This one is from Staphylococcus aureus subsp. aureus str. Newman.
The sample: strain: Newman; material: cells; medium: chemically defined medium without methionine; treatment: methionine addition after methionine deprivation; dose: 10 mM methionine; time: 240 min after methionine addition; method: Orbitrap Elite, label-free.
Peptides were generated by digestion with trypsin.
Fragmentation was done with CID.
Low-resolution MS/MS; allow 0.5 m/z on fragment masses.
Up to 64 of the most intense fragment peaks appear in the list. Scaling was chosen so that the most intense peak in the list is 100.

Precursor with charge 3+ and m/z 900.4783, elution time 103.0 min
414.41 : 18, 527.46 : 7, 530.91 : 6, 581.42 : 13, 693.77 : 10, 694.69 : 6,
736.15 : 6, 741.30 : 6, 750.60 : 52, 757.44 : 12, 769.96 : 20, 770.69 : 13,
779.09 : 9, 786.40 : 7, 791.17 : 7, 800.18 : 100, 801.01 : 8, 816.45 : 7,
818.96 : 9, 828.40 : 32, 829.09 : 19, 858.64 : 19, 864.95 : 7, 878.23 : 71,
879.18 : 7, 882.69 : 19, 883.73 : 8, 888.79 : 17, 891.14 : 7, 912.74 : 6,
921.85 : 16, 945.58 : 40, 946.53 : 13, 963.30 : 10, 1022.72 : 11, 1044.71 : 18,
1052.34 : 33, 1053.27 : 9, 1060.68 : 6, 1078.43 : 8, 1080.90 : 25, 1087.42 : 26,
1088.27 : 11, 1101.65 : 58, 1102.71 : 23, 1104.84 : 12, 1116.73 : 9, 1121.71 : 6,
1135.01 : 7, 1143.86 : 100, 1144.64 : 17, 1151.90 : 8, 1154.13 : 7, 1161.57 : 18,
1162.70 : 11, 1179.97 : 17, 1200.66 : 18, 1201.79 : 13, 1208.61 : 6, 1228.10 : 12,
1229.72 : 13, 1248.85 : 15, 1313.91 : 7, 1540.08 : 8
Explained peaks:
  414.41 y4
  527.46 y5 +L
  757.44 y7 +TE
  858.64 y8 +T
  945.58 y9 +S
  1044.71 y10 +V
  1101.65 y11 +G
  1200.66 y12 +V
  1313.91 y13 +L
  769.96 y15++ +PQ
  816.45 b6
  1060.68 b8 +IM
  530.91 b8++
  1161.57 b9 +T
  581.42 b9++
  693.77 b11++ +PQ
  750.60 b12++ +L
  800.18 b13++ +V
  828.40 b14++ +G
  878.23 b15++ +V
  921.85 b16++ +S
  1022.72 b18++ +TT
  1087.42 b19++ +E
  1143.86 b20++ +L
  1248.85 b22++ +PL
  791.17 b13-H2O++
  963.30 b17-H2O++
  946.53 y9 iso1
  1102.71 y11 iso1
  1162.70 b9 iso1
  1201.79 y12 iso1
Proposed peptide: HRETYEIMTPQLVGVSTTELPLGK
How sure: 99%
Alternative assignments: none
Modified residues: none
Molecular formula: C119H195N31O38S
Calculated mass: 2698.4000 Da
Error: +4.8 ppm
Explained intensity: 68%
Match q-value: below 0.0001
From protein: 2-isopropylmalate synthase (leuA, A6QIQ3)
Species: Staphylococcus aureus
Precursor neutral mass: 2698.413 Da
Order taken from the database: H1-E6, I7-M8, P10-Q11, P21-L22, G23-K24